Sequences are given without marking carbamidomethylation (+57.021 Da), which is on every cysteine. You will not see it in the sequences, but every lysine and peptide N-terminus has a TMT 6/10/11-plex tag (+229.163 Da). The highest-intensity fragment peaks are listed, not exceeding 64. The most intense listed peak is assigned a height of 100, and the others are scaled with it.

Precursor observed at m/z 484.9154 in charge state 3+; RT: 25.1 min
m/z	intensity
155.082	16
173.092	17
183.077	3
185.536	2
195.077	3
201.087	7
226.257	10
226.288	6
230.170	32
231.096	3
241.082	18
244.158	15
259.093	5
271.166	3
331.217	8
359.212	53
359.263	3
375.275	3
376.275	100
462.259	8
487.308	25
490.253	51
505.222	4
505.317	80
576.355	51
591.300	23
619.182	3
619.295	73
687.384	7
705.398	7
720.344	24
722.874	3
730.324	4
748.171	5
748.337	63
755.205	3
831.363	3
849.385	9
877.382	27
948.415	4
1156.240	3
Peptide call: EMEEEAEK
Match probability: 99%
Mods: only the fixed ones
Chemical formula: C55[13C]8H103N11[15N]2O23S
Monoisotopic mass: 1451.7220 Da
Error: +1.7 ppm
Bond coverage: 7 of 7
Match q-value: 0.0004
Neutral mass: 1451.724 Da
Residues the ladder does not order: none
Annotated peaks: 376.275: y1, 505.317: y2, 619.295: b3, 748.337: b4, 359.212: b1, 490.253: b2, 576.355: y3, 230.170: whole tag, 877.382: b5, 487.308: y2-H2O, 720.344: a4, 591.300: a3, 241.082: int EE-H2O, 173.092: int EA-CO, 244.158: y2-H2O++, 849.385: a5, 331.217: a1, 462.259: a2, 201.087: int EA, 705.398: y4, 687.384: y4-H2O, 259.093: int EE, 948.415: b6, 730.324: b4-H2O, 183.077: int EA-H2O, 231.096: int EE-CO

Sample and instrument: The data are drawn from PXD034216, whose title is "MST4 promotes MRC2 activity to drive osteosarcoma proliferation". Origin (species): Homo sapiens. Conditions of this sample: strain: SaOS-2; material: osteosarcoma cells; tmt mix: MST4 overexpression and empty vector control, three replicates each. Cleaved with trypsin. Recorded with HCD fragmentation (instrument: Orbitrap Fusion).